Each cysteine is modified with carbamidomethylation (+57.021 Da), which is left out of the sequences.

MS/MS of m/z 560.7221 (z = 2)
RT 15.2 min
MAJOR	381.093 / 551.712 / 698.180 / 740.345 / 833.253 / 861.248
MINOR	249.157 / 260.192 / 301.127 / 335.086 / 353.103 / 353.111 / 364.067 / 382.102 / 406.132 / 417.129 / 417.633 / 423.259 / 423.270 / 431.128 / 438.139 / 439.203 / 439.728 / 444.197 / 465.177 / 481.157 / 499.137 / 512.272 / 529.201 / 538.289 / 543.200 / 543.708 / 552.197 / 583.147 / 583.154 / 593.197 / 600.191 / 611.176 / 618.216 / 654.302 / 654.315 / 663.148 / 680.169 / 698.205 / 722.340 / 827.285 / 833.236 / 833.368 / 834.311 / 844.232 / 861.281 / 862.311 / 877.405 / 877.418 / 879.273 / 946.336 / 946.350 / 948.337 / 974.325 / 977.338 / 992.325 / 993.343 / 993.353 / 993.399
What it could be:
  Y[Phospho]HSDDYIK	secure, 99%
Calculated mass: 1119.4274 Da
Mass error: +2.0 ppm
Bond coverage: 6 of 7
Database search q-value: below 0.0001
Source protein: Histone deacetylase 1 (HDAC1, Q13547)
Organism: Homo sapiens
Neutral mass: 1119.430 Da
Labelled peaks: 260.19: y2, 353.10: a2, 381.09: b2, 423.26: y3, 431.13: b6++, 439.20: y7++, 481.16: int. SDDY, 538.29: y4, 551.71: p-H2O++, 552.20: p-NH3++, 583.15: b4, 680.17: b5-H2O, 698.18: b5, 722.34: y6-H2O, 740.35: y6, 833.25: a6, 861.25: b6, 877.41: y7, 946.34: a7, 974.33: b7

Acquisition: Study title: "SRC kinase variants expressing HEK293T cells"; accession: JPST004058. The sample analysed here came from Homo sapiens. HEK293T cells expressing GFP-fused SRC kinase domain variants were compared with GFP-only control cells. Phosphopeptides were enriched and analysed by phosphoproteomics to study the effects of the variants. The sample: strain: HEK293T; material: cell lysate; extract: TiO2 phosphopeptide enrichment. The protease used was trypsin.